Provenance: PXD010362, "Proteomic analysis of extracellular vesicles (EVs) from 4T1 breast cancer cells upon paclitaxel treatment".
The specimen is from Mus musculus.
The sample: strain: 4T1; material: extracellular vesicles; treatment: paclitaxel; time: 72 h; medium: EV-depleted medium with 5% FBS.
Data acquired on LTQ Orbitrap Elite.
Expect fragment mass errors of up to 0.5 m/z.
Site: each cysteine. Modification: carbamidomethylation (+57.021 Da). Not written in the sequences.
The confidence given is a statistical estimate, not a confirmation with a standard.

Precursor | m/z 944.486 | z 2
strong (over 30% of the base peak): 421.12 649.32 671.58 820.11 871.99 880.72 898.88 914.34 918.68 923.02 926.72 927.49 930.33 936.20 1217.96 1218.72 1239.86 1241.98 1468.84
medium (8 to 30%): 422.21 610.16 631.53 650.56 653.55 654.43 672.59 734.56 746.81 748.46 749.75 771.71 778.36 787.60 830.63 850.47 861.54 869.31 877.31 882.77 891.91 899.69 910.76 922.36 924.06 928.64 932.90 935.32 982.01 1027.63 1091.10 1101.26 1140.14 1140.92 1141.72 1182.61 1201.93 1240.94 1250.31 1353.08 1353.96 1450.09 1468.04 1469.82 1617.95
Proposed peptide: NRTPSDVKELVLDNCK
Reliability: high, 99%
Modified residues: only the fixed ones | Chemical formula: C78H134N24O28S | Calculated mass: 1886.9520 Da | Protein match: Acidic leucine-rich nuclear phosphoprotein 32 family member A (Anp32a, O35381) | Protein's organism: Mus musculus | Precursor neutral mass: 1886.957 Da | Order taken from the database: N1-R2, T3-D6, V7-K8, N14-K16
Annotation: 671.58 -> b6 | 1217.96 -> y10 | 880.72 -> b8-H2O | 898.88 -> b8 | 1239.86 -> b11 | 649.32 -> y5 | 861.54 -> y7 | 1450.09 -> b13-H2O | 1140.92 -> b10 | 1468.04 -> b13 | 1240.94 -> b11 iso1 | 654.43 -> b6-NH3 | 1353.08 -> b12 | 631.53 -> y5-H2O | 899.69 -> b8 iso1 | 1141.72 -> b10 iso1 | 748.46 -> y6 | 672.59 -> b6 iso1 | 1617.95 -> y14 | 1353.96 -> b12 iso1 | 653.55 -> b6-H2O | 1027.63 -> b9